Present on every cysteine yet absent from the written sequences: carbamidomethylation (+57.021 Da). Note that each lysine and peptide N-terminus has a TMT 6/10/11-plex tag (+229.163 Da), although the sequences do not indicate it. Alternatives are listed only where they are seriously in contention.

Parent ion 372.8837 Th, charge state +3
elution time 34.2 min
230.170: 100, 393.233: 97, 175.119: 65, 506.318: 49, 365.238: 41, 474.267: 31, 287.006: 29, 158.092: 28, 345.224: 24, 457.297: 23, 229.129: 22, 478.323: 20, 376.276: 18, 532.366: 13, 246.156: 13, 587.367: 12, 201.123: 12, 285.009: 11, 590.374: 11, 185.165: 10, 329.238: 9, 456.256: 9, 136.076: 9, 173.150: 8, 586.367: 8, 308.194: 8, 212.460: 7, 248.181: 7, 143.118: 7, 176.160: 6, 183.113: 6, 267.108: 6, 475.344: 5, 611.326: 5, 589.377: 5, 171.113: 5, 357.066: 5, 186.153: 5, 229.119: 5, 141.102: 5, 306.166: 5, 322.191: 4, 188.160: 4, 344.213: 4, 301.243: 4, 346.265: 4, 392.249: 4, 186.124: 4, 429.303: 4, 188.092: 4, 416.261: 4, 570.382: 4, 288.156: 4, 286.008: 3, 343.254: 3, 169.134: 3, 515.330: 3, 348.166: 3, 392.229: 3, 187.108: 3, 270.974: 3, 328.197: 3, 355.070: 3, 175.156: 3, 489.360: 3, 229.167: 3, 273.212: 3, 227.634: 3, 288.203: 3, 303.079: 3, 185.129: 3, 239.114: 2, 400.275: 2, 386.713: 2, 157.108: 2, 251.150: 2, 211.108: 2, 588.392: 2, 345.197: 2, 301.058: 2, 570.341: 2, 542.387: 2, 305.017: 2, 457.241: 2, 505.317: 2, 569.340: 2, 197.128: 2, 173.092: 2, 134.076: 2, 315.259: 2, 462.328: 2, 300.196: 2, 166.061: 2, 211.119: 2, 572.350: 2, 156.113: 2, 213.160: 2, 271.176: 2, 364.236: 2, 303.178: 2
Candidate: YLHEVAR (0.99)
Mods: only the fixed ones | Formula: C48[13C]4H82N13[15N]O13 | Calculated monoisotopic mass: 1115.6290 Da | Mass error: +0.2 ppm | Share of listed intensity explained: 62% | Bond coverage: 6 of 6 | Observed mass: 1115.629 Da | Cleavage: one end was not made by the enzyme | Residues whose order the peaks leave open: none
Annotation:
136.076 → Y immonium
143.118 → int(VA-28)
157.108 → y1-18
158.092 → y1-17
171.113 → int(VA)
175.119 → y1
201.123 → int(EV-28)
211.108 → int(EV-18)
229.119 → int(EV)
229.129 → y2-17
230.170 → cleaved tag
239.114 → int(HE-28)
246.156 → y2
251.150 → int(LH)
267.108 → int(HE)
306.166 → y5^2
322.191 → b3^2
328.197 → y3-17
345.224 → y3
365.238 → a1
386.713 → b4^2
393.233 → b1
456.256 → y4-18
457.241 → y4-17
474.267 → y4
478.323 → a2
506.318 → b2
611.326 → y5

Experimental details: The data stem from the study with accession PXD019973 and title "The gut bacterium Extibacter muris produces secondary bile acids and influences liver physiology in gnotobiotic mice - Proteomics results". The sample was sourced from Mus musculus. Experimental condition: material: liver. Digested with trypsin. The mass spectrometer was Q Exactive HF.